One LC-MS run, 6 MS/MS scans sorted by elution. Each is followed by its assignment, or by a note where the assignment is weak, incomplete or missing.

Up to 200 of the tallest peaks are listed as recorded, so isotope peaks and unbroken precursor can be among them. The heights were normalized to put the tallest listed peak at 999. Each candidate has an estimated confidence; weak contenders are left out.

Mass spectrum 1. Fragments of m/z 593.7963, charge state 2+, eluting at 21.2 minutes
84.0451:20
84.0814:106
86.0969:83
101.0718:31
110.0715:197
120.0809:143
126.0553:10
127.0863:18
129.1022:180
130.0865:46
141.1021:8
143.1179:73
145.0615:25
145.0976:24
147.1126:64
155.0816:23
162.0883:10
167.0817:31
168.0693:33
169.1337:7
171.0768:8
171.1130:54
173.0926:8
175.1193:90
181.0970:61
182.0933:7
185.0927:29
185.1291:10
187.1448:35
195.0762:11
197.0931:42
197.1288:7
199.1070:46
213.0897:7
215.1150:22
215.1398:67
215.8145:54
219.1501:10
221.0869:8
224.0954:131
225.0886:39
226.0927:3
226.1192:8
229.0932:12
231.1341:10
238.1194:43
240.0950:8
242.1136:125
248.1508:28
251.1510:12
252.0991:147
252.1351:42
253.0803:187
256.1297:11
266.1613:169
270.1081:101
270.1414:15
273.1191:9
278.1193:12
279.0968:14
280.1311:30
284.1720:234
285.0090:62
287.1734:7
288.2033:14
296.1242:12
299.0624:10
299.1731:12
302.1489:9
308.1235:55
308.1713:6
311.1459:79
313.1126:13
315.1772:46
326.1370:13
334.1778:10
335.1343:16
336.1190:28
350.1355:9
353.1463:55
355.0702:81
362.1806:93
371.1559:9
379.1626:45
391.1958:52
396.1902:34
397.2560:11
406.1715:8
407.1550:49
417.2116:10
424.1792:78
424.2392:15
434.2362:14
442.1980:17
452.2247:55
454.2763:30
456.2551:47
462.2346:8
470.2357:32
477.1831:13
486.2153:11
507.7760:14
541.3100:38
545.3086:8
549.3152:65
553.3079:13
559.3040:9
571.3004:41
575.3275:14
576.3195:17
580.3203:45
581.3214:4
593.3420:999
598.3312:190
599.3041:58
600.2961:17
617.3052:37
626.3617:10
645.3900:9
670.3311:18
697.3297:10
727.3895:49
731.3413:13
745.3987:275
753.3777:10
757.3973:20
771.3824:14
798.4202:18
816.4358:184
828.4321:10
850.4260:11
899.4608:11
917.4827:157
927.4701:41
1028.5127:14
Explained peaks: 84.0814: imm. K-NH3, 86.0969: imm. L/I, 110.0715: imm. H, 120.0809: imm. F, 129.1022: y1-H2O+, 130.0865: y1-NH3+, 143.1179: GI-CO internal, 145.0615: a1+, 145.0976: TA-CO internal, 147.1126: y1+, 155.0816: TA-H2O internal, 171.1130: GI internal, 173.0926: TA internal, 181.0970: PT-H2O internal, 199.1070: PT internal, 242.1136: a2+, 251.1510: IH internal, 252.0991: b2-H2O+, 266.1613: y2-H2O+, 270.1081: b2+, 284.1720: y2+, 308.1713: GIH internal, 353.1463: b3-H2O+, 371.1559: b3+, 397.2560: y3+, 417.2116: PTAF internal, 424.1792: b4-H2O+, 442.1980: b4+, 454.2763: y4+, 507.7760: y10++, 541.3100: y5+, 580.3203: y6-H2O+, 581.3214: y6-H2O+ isotope, 598.3312: y6+, 727.3895: y7-H2O+, 745.3987: y7+, 798.4202: y8-H2O+, 816.4358: y8+, 917.4827: y9+
Suggested sequence: [Carbamidomethyl]-DPTAFGSGIHK [80%] or D[Carbamidomethyl]PTAFGSGIHK [5%]
Observed mass: 1185.578 Da

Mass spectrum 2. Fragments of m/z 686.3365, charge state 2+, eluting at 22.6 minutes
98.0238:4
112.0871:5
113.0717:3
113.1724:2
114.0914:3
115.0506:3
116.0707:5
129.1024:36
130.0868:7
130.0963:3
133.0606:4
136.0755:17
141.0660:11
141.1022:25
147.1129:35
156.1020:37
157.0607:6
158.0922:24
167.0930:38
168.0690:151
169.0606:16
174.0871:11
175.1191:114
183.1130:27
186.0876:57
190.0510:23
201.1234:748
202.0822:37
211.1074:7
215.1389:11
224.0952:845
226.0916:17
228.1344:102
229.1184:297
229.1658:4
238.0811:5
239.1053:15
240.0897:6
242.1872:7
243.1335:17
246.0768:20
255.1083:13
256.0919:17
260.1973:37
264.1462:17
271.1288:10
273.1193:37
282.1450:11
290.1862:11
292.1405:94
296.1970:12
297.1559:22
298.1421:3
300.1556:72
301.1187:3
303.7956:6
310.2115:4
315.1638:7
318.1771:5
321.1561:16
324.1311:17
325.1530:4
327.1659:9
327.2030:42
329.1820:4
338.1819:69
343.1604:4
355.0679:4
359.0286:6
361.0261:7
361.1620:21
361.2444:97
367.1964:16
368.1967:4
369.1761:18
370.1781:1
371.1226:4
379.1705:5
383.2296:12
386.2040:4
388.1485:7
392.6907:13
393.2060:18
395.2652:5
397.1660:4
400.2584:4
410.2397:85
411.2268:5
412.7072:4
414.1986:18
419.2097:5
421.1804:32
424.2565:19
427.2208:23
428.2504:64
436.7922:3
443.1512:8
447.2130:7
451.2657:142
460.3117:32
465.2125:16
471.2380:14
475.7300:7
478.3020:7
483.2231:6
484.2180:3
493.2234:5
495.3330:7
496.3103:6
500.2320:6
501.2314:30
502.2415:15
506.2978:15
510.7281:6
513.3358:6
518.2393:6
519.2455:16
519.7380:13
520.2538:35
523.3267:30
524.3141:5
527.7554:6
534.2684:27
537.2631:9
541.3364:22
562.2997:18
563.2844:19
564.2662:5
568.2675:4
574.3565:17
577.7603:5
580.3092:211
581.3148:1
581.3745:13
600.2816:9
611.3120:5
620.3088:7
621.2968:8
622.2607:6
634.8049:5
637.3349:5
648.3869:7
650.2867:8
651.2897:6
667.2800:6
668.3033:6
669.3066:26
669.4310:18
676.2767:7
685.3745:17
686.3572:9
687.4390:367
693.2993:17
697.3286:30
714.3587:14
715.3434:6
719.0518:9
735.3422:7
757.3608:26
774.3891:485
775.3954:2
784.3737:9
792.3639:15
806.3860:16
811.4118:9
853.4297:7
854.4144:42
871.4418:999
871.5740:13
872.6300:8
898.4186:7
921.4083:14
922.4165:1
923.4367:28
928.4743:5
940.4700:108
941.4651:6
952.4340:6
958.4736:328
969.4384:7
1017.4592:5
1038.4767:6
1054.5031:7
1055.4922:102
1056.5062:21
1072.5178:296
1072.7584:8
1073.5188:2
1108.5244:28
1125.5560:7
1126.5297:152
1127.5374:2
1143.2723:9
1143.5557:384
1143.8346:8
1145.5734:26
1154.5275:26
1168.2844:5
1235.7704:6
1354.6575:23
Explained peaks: 112.0871: imm. R-NH3, 136.0755: imm. Y, 158.0922: y1-NH3+, 174.0871: NS-CO internal, 175.1191: y1+, 186.0876: AN internal, 201.1234: a2+, 202.0822: NS internal, 211.1074: b2-H2O+, 215.1389: EL-CO internal, 229.1184: b2+, 243.1335: EL internal, 255.1083: ANS-H2O internal, 264.1462: PH[Carbamidomethyl]-CO internal, 273.1193: ANS internal, 282.1450: b3-H2O+, 292.1405: PH[Carbamidomethyl] internal, 300.1556: b3+, 321.1561: y2-NH3+, 324.1311: H[Carbamidomethyl]E internal, 338.1819: y2+, 361.1620: SPH[Carbamidomethyl]-H2O internal, 379.1705: SPH[Carbamidomethyl] internal, 386.2040: a4+, 414.1986: b4+, 421.1804: PH[Carbamidomethyl]E internal, 427.2208: y6-H2O++, 451.2657: y3+, 483.2231: b5-H2O+, 501.2314: b5+, 527.7554: y8-H2O++, 534.2684: PH[Carbamidomethyl]EL internal, 562.2997: y4-H2O+, 563.2844: y4-NH3+, 580.3092: y4+, 581.3148: y4+ isotope, 600.2816: H[Carbamidomethyl]ELY internal, 620.3088: y10-NH3++, 697.3286: PH[Carbamidomethyl]ELY internal, 757.3608: y5-NH3+, 774.3891: y5+, 775.3954: y5+ isotope, 792.3639: b7+, 853.4297: y6-H2O+, 854.4144: y6-NH3+, 871.4418: y6+, 921.4083: b8+, 922.4165: b8+ isotope, 940.4700: y7-H2O+, 941.4651: y7-H2O+ isotope, 958.4736: y7+, 1017.4592: b9-NH3+, 1054.5031: y8-H2O+, 1055.4922: y8-NH3+, 1072.5178: y8+, 1073.5188: y8+ isotope, 1126.5297: y9-NH3+, 1127.5374: y9-NH3+ isotope, 1143.5557: y9+
Suggested sequence: DIANSPH[Carbamidomethyl]ELYR [75%] or none of these [25%]
Observed mass: 1370.658 Da

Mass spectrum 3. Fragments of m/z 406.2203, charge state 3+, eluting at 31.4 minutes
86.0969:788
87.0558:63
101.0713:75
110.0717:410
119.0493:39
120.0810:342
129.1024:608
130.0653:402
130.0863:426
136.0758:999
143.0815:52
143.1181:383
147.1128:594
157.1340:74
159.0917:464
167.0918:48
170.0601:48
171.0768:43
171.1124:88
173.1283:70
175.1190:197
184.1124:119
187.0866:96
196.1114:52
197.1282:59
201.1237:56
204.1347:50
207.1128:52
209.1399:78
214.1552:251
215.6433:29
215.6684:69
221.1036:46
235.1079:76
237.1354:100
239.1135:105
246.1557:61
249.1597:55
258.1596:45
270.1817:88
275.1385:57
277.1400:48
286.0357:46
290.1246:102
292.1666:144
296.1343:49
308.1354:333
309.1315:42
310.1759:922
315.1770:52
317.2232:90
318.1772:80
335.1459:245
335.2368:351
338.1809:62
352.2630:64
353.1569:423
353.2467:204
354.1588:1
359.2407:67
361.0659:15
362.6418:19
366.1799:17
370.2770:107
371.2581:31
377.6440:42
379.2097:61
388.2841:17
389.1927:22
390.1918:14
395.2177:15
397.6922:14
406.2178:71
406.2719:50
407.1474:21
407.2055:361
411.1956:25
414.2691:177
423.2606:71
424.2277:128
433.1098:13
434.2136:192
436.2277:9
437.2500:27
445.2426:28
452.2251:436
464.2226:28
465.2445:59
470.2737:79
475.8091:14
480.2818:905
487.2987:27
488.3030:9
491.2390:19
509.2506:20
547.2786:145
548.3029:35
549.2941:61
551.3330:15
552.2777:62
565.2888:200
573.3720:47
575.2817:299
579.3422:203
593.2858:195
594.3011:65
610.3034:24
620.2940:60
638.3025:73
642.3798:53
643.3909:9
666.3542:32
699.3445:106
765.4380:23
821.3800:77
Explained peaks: 86.0969: imm. L/I, 87.0558: a1+, 110.0717: imm. H, 129.1024: y1-H2O+, 130.0863: y1-NH3+, 136.0758: imm. Y, 143.1181: GL-CO internal, 147.1128: y1+, 159.0917: imm. W, 171.1124: GL internal, 209.1399: HV-CO internal, 221.1036: TH-H2O internal, 237.1354: HV internal, 239.1135: TH internal, 270.1817: VGL internal, 292.1666: y2-H2O+, 310.1759: y2+, 335.1459: b3-H2O+, 338.1809: THV internal, 353.1569: b3+, 354.1588: b3+ isotope, 406.2178: p+++, 423.2606: y3+, 424.2277: a4+, 434.2136: b4-H2O+, 445.2426: b8-H2O++, 452.2251: b4+, 480.2818: y4+, 620.2940: b5-H2O+, 638.3025: b5+
Suggested sequence: [Carbamidomethyl]-GTHVWVGLYK [60%] or GTH[Carbamidomethyl]VWVGLYK [15%] or none of these [25%]
Observed mass: 1215.639 Da

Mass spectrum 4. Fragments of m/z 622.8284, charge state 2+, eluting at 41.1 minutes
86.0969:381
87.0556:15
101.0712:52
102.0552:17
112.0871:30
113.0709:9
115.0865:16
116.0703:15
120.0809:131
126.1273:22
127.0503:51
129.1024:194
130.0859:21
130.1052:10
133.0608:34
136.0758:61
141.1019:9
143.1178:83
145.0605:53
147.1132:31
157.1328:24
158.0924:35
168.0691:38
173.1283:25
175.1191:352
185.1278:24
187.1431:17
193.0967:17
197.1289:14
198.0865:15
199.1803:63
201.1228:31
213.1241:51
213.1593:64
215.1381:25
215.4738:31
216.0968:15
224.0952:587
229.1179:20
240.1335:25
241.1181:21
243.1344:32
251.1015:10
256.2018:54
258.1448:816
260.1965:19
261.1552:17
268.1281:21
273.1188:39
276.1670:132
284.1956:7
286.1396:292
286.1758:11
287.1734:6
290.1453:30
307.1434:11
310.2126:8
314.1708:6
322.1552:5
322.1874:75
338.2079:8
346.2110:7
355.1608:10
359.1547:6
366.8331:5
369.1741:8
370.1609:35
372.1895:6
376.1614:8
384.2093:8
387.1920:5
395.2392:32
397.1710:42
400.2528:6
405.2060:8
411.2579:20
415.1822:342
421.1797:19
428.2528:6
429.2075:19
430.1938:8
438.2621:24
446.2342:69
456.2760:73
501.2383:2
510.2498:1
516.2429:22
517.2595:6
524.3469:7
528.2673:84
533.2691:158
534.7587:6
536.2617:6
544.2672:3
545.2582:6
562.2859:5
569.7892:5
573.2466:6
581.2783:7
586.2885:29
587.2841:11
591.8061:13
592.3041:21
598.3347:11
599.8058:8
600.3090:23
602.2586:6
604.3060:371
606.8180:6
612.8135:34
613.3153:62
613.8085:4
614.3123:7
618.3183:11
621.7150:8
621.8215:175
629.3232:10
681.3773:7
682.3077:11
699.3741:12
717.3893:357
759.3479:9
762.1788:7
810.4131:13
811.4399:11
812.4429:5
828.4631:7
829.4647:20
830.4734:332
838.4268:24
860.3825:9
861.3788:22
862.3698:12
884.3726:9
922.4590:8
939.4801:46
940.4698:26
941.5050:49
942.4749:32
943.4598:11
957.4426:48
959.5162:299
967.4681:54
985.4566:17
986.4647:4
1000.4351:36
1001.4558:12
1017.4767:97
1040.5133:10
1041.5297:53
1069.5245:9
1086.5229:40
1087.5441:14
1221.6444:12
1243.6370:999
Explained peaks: 86.0969: imm. L/I, 102.0552: imm. E, 112.0871: imm. R-NH3, 145.0605: a1+, 157.1328: LA-CO internal, 158.0924: y1-NH3+, 175.1191: y1+, 185.1278: LA internal, 198.0865: ASG-H2O internal, 215.1381: LE-CO internal, 216.0968: ASG internal, 243.1344: LE internal, 258.1448: a2+, 268.1281: b2-H2O+, 273.1188: y2-NH3+, 286.1396: b2+, 290.1453: y2+, 359.1547: SGVD internal, 372.1895: y3-NH3+, 387.1920: a3+, 397.1710: b3-H2O+, 415.1822: b3+, 429.2075: y4-NH3+, 446.2342: y4+, 516.2429: y5-NH3+, 528.2673: b4+, 533.2691: y5+, 586.2885: y6-H2O+, 587.2841: y6-NH3+, 604.3060: y6+, 699.3741: y7-H2O+, 717.3893: y7+, 830.4734: y8+, 838.4268: b8-H2O+, 941.5050: y9-H2O+, 959.5162: y9+
Suggested sequence: [Carbamidomethyl]-DLELLASGVDR [60%] or D[Carbamidomethyl]LELLASGVDR [5%] or none of these [35%]
Observed mass: 1243.642 Da

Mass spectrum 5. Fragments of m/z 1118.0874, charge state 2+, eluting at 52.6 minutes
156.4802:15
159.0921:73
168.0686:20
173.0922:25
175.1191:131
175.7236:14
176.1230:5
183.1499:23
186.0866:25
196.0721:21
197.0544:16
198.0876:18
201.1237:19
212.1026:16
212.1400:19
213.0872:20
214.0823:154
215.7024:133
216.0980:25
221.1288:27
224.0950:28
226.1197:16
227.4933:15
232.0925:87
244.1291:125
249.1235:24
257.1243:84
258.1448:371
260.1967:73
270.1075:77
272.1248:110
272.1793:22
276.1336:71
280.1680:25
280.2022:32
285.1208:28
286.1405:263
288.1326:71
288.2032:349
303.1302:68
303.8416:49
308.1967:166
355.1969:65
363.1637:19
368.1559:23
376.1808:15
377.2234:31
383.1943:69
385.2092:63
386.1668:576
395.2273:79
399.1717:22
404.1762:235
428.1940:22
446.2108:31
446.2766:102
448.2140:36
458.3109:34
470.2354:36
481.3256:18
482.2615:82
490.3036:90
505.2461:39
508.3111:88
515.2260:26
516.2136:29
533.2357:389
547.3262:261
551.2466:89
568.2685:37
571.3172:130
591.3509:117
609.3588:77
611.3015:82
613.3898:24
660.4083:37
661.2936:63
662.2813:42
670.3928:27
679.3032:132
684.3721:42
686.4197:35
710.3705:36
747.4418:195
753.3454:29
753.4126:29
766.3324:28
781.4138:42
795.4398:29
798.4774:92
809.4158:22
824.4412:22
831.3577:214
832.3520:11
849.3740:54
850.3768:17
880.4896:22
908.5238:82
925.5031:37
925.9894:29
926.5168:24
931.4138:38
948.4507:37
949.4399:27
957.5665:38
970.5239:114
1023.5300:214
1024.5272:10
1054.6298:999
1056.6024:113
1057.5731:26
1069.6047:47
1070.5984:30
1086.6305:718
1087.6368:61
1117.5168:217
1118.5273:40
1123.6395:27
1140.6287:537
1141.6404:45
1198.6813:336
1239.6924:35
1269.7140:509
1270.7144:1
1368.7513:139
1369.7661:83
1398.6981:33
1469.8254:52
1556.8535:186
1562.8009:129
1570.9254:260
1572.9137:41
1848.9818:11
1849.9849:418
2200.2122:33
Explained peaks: 159.0921: imm. W, 173.0922: AT internal, 198.0876: QS-H2O internal, 201.1237: TV internal, 214.0823: b2-H2O+, 216.0980: QS internal, 221.1288: TF-CO internal, 232.0925: b2+, 249.1235: TF internal, 260.1967: y2+, 276.1336: FQ internal, 285.1208: b3-H2O+, 288.1326: TW internal, 303.1302: b3+, 308.1967: PPI internal, 363.1637: FQS internal, 376.1808: a4+, 386.1668: b4-H2O+, 395.2273: SPPI internal, 404.1762: b4+, 446.2766: y3+, 508.3111: PPISI internal, 533.2357: b5-H2O+, 547.3262: y4+, 551.2466: b5+, 609.3588: PPISIT internal, 660.4083: y5+, 661.2936: b6-H2O+, 662.2813: b6-NH3+, 679.3032: b6+, 747.4418: y6+, 766.3324: b7+, 849.3740: b8-H2O+, 850.3768: b8-H2O+ isotope, 948.4507: b9-H2O+, 949.4399: b9-NH3+, 957.5665: y8+, 1054.6298: y9+, 1123.6395: y10-H2O+, 1198.6813: y11+, 1269.7140: y12+, 1270.7144: y12+ isotope, 1469.8254: y14+, 1556.8535: y15+
Suggested sequence: [Carbamidomethyl]-SSATFQSTVAGSPPISITWLK [75%] or none of these [25%]
Observed mass: 2234.160 Da

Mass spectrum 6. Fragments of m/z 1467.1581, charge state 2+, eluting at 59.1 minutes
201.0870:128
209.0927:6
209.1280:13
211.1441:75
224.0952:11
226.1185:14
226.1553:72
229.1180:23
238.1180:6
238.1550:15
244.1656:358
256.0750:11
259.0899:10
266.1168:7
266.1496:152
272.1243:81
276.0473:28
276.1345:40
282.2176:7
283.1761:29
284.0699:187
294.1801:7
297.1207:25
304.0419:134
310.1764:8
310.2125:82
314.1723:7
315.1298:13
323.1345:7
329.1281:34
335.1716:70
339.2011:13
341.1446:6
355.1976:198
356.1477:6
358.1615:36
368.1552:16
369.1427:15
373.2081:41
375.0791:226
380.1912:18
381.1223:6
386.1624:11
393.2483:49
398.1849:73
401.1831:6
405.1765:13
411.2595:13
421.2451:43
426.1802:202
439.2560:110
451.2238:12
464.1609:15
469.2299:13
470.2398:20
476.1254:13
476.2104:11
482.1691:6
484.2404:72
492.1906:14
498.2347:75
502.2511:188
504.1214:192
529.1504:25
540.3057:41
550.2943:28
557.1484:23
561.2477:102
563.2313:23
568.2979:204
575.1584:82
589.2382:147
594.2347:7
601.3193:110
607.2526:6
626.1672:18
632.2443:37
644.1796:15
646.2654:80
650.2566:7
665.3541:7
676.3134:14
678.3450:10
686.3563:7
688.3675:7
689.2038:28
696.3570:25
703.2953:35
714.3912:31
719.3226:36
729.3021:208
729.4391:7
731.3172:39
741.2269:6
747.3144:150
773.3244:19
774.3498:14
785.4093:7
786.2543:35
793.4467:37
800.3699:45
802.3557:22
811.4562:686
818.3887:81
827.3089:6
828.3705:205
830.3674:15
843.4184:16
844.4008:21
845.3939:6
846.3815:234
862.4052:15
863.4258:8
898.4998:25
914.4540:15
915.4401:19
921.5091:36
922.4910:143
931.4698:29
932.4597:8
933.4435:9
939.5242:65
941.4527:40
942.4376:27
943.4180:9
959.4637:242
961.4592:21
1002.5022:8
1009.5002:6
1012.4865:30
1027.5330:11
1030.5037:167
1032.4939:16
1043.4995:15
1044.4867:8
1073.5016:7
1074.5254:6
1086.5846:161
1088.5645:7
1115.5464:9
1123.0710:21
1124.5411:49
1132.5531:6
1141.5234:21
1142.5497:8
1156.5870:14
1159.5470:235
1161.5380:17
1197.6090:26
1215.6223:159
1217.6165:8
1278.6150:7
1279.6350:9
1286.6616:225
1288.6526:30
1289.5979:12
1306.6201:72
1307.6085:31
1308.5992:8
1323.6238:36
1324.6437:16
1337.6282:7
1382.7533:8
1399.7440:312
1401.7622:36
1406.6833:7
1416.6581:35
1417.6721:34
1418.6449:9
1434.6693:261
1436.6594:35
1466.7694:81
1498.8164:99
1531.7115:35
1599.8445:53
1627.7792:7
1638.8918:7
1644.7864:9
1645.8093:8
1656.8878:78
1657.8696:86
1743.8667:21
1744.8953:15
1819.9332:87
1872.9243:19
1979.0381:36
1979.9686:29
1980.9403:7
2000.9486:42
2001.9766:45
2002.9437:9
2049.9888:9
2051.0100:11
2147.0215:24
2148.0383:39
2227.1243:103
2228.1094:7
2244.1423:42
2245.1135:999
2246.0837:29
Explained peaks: 201.0870: AE internal, 211.1441: PL internal, 226.1185: QP internal, 226.1553: y2-H2O+, 229.1180: VE internal, 244.1656: y2+, 259.0899: EE internal, 266.1496: PPA internal, 272.1243: AEA internal, 276.0473: a2+, 276.1345: FQ internal, 297.1207: EAN-H2O internal, 304.0419: b2+, 310.2125: PLV internal, 314.1723: LAE internal, 315.1298: EAN internal, 329.1281: PAC[Carbamidomethyl] internal, 339.2011: QPL internal, 355.1976: y3-H2O+, 356.1477: EEP internal, 358.1615: VEE internal, 373.2081: y3+, 375.0791: b3+, 380.1912: ANPP internal, 381.1223: C[Carbamidomethyl]YG internal, 405.1765: EFQ internal, 426.1802: PPAC[Carbamidomethyl] internal, 439.2560: PLVE internal, 476.1254: a4+, 476.2104: AEFQ internal, 482.1691: C[Carbamidomethyl]YGT internal, 484.2404: y4-H2O+, 492.1906: PAC[Carbamidomethyl]Y internal, 502.2511: y4+, 504.1214: b4+, 557.1484: b5-H2O+, 568.2979: PLVEE internal, 575.1584: b5+, 601.3193: y5+, 646.2654: PPAC[Carbamidomethyl]YG internal, 650.2566: PAC[Carbamidomethyl]YGT internal, 665.3541: PLVEEP internal, 689.2038: b6+, 786.2543: b7+, 793.4467: y7-H2O+, 811.4562: y7+, 921.5091: y8-H2O+, 922.4910: y8-NH3+, 1086.5846: y9+, 1123.0710: y20++, 1197.6090: y10-H2O+, 1215.6223: y10+, 1286.6616: y11+, 1399.7440: y12+, 1498.8164: y13+, 1656.8878: y15+, 1819.9332: y16+, 1979.9686: y17+, 2227.1243: y20-H2O+, 2228.1094: y20-H2O+ isotope, 2245.1135: y20+
Suggested sequence: C[Pyro-carbamidomethyl]C[Carbamidomethyl]AEANPPAC[Carbamidomethyl]YGTVLAEFQPLVEEPK [90%]
Intensity explained: 57%
Observed mass: 2932.302 Da
Order not shown by the fragments: C1-C2, P8-A9, G12-T13, F18-Q19, P20-L21, P25-K26

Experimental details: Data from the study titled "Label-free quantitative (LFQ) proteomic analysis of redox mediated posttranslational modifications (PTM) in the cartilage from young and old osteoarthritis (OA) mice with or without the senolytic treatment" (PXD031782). The sample under study is from Mus musculus. The study asks whether intra-articular senolytic treatment (UBX0101, a p53/MDM2 interaction inhibitor) changes oxidative post-translational modifications (advanced glycation and lipoxidation end products) and protein abundance in knee joint cartilage of young and aged mice with surgically induced osteoarthritis. Young (10 week) and aged (19 month) male mice received anterior cruciate ligament transection and then vehicle or UBX0101 injections, and cartilage proteins were analysed by label-free proteomics. Cartilage digested with hyaluronidase and collagenase, sequential 1 M NaCl then guanidine HCl extraction, SDS-PAGE and trypsin digestion; label-free LC-MS/MS on Q Exactive HF with open search for oxidative PTMs. Conditions of this sample: strain: C57BL/6; material: knee joint cartilage; health: osteoarthritis (anterior cruciate ligament transection). Protease: trypsin. Instrument of acquisition: Q Exactive HF.